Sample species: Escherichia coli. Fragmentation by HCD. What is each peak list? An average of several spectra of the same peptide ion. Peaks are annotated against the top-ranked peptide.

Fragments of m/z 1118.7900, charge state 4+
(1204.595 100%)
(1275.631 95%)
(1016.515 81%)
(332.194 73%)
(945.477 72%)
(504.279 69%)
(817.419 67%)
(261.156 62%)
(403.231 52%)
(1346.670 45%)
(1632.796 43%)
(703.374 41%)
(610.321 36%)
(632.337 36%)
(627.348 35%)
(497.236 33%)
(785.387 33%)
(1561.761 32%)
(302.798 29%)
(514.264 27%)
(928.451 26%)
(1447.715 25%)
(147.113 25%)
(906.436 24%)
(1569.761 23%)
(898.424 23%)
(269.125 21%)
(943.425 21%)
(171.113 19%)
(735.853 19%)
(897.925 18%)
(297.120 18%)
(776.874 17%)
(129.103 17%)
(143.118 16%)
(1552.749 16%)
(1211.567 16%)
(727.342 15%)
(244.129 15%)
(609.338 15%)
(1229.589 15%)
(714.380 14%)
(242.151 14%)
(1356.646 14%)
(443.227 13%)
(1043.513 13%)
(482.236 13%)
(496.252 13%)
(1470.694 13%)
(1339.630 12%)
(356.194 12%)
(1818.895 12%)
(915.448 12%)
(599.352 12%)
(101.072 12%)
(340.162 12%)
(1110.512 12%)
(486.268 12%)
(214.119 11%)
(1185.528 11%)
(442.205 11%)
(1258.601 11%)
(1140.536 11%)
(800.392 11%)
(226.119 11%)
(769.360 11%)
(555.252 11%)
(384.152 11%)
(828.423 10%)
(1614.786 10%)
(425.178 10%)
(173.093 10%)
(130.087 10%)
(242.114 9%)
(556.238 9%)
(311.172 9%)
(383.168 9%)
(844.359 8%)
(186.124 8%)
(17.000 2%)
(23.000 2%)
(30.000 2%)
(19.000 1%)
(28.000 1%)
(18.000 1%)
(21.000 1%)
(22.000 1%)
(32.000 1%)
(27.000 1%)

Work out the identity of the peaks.
y1 +K (147.11), y2 +N (261.16), y3 +A (332.19), y4 +A (403.23), y5 +T (504.28), y6 +Q (632.34), y7 +A (703.37), y8 +N (817.42), y9 +Q (945.48), y10 +A (1016.52), y12 +ST (1204.60), y13 +A (1275.63), y14 +A (1346.67), y15 +T (1447.72), y16 +N (1561.76), y17 +A (1632.80), y19 +SV (1818.90), b2 +GI (171.11), b3 +A (242.15), b4 +N (356.19), b5 +S (443.23), b6 +A (514.26), b7 +L (627.35), b8 +S (714.38), b9 +N (828.42), b10 +S (915.45), b11 +Q (1043.51), b14 +NAQ (1356.65), b15 +N (1470.69), b16 +V (1569.76), y1-H2O (129.10), y1-NH3 (130.09), y2-NH3 (244.13), y5-H2O (486.27), y8-NH3 (800.39), y9-NH3 (928.45), y13-NH3 (1258.60), y17-H2O (1614.79), b6-H2O (496.25), b6-NH3 (497.24), b7-H2O (609.34), b7-NH3 (610.32), b10-NH3 (898.42), b12-NH3 (1140.54), b13-NH3 (1211.57), b14-NH3 (1339.63), b16-NH3 (1552.75), a2 (143.12), a7 (599.35), internal TA (173.09), internal NV-CO (186.12), internal NV (214.12), internal QNAQ (442.21), imm(Q) (101.07)

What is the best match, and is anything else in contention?
GIANSALSNSQNAQNVANGAASTAQNAQSVANTAASTAQNAQTAANK
Reliability: secure

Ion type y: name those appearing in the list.
y1, y2, y3, y4, y5, y6, y7, y8, y9, y10, y12, y13, y14, y15, y16, y17 and y19.

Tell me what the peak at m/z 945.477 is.
The peak at m/z 945.477 comes from y9, that is, the last 9 residues (QNAQTAANK), charge 1+.

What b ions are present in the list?
b2, b3, b4, b5, b6, b7, b8, b9, b10, b11, b14, b15 and b16.

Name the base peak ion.
The signal at m/z 1204.595 is annotated y12: the last 12 residues (STAQNAQTAANK), charge 1+.